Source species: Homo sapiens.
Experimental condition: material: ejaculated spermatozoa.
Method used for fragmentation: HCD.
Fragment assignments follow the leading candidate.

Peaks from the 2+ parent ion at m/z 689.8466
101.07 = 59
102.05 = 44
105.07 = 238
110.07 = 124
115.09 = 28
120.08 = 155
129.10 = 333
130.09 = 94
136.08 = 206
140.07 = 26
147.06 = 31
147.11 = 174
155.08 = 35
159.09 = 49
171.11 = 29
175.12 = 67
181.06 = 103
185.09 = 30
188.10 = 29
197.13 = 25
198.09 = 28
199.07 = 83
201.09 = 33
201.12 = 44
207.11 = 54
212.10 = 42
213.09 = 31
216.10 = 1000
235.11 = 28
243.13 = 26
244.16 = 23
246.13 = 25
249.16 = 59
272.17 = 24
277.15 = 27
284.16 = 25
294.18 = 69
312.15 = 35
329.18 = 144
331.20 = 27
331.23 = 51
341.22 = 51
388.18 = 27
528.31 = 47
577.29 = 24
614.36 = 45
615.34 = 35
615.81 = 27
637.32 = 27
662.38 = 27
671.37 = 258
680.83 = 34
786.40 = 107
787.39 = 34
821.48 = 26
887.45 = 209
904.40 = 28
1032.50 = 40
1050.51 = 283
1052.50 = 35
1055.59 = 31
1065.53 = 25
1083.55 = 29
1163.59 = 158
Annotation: {"immonium Q": 101.07, "immonium E": 102.05, "y1-H2O": 129.10, "y1-NH3": 130.09, "immonium Y": 136.08, "y1": 147.11, "internal-GP": 155.08, "a2": 188.10, "b2-H2O": 198.09, "b2-NH3": 199.07, "internal-EA": 201.09, "internal-GPG": 212.10, "b2": 216.10, "internal-IY-CO": 249.16, "internal-IY": 277.15, "b3-NH3": 312.15, "b3": 329.18, "y3": 331.23, "y7": 671.37, "precursor-H2O^2": 680.83, "y8": 786.40, "y9": 887.45, "y10-H2O": 1032.50, "y10": 1050.51, "y11": 1163.59}
Proposed peptides:
#1 SQIYTDGPGEALK [almost certain]
Modifications: none | Monoisotopic mass: 1377.6776 Da | Share of listed intensity explained: 66% | Bonds covered: 7 of 12 | Source protein: ATP-dependent RNA helicase DDX3Y (DDX3Y, O15523) | Residues: 238-250